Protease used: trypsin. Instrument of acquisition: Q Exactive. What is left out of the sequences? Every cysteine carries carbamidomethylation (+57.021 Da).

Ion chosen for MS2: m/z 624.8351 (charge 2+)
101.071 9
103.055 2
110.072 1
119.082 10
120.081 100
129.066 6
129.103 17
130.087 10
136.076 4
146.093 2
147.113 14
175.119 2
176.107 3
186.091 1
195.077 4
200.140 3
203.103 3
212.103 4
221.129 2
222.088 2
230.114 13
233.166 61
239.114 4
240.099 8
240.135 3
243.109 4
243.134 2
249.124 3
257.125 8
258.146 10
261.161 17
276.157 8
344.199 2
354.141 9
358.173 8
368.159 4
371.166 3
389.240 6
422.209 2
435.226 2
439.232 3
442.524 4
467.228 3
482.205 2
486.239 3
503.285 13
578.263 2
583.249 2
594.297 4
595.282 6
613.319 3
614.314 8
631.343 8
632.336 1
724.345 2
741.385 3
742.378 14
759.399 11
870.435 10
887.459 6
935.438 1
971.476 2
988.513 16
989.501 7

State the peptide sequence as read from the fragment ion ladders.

Precursor (2+) at m/z 624.8351: neutral mass 1247.656 Da.

y ions in order from the C-terminus, measured from water plus a proton (19.018):
y1 147.113: +128.095 = K
y2 276.157: +129.044 = E
y3 389.240: +113.083 = L/I
y4 503.285: +114.045 = N
y5 631.343: +128.058 = Q
y6 759.399: +128.056 = Q
y7 887.459: +128.060 = Q
y8 988.513: +101.054 = T
End of the y ladder to MH+: 260.15 = perhaps F + L/I (order unknown)

Combined: (260.15 Da)TQQQNLEK. These steps give only the mass of each gap. L = Leu or Ile.

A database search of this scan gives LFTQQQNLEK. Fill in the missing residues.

LF accounts for the 260.15 gap (calc. 260.152).
The whole peptide comes to 1247.651 Da, against 1247.656 measured.

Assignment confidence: very high, 99%
Annotated peaks: 120.081 -> imm F; 233.166 -> a2; 129.103 -> y1-H2O; 261.161 -> b2; 988.513 -> y8; 147.113 -> y1; 742.378 -> y6-NH3; 503.285 -> y4; 230.114 -> int(TQ); 759.399 -> y6; 130.087 -> y1-NH3; 258.146 -> y2-H2O; 870.435 -> y7-NH3; 101.071 -> imm Q; 276.157 -> y2; 614.314 -> y5-NH3; 358.173 -> int(TQQ); 631.343 -> y5; 257.125 -> int(QQ); 389.240 -> y3; 887.459 -> y7; 212.103 -> int(TQ-H2O); 243.109 -> int(QN); 249.124 -> int(FT); 486.239 -> y8-NH3^2+; 741.385 -> y6-H2O; 371.166 -> int(QQN); 243.134 -> int(LE); 221.129 -> int(FT-CO); 344.199 -> b3-H2O; 971.476 -> y8-NH3; 435.226 -> y7-H2O^2+